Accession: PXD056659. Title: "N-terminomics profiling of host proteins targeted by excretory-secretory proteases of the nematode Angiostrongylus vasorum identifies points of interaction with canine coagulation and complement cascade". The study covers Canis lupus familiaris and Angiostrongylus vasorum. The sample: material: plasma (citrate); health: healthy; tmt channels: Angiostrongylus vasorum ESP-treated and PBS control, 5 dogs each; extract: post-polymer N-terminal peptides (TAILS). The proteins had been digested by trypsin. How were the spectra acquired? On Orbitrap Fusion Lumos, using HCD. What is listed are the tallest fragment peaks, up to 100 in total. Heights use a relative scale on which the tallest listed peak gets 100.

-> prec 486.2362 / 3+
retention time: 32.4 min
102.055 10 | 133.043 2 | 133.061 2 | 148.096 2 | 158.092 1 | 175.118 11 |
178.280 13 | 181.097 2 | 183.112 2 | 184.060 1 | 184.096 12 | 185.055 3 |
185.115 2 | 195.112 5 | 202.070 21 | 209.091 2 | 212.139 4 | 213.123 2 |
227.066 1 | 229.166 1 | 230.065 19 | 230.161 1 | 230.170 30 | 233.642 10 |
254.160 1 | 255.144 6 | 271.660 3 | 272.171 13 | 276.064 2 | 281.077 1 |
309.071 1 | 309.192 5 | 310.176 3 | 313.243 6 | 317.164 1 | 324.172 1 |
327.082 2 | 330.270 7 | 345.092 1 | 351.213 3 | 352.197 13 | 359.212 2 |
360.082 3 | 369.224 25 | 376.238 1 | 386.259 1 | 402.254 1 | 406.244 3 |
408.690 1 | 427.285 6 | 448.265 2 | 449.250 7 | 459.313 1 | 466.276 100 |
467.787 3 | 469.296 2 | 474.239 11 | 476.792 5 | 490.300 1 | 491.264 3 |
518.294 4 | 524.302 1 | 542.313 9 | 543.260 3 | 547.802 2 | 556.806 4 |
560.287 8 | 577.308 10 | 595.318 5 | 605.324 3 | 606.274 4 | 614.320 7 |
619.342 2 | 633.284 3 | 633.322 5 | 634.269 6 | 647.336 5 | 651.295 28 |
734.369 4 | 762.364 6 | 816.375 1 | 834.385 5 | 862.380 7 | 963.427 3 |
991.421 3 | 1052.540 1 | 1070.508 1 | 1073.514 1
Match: (+229.16)-EDC(+57.02)K(+100.02)EPPPR (fairly high, 90%)
Modifications: a TMT 6/10/11-plex tag on the N-terminus, carbamidomethylation on C3 and succinylation on K4
Chemical formula: C58[13C]4H98N15[15N]O22S
Theoretical neutral mass: 1455.6867 Da
Matched intensity: 55%
Bonds covered: 8 of 8
Precursor neutral mass: 1455.687 Da
Termini: one end was not made by the enzyme
Stretches of unproven order: none
Marked peaks:
immonium E 102.055
immonium C(cam) 133.043
y1-NH3 158.092
y1 175.118
y3++ 185.115
int PP 195.112
tag ion 230.170
y4++ 233.642
y2-H2O 254.160
y2-NH3 255.144
y2 272.171
int DC(+57.02) 276.064
y3-H2O 351.213
y3-NH3 352.197
b1 359.212
y3 369.224
y4-H2O 448.265
y4-NH3 449.250
y4 466.276
b2 474.239
y5-H2O 577.308
y5 595.318
a3 606.274
b8-NH3++ 633.284
b3 634.269
a4 834.385
b4 862.380
a5 963.427
b5 991.421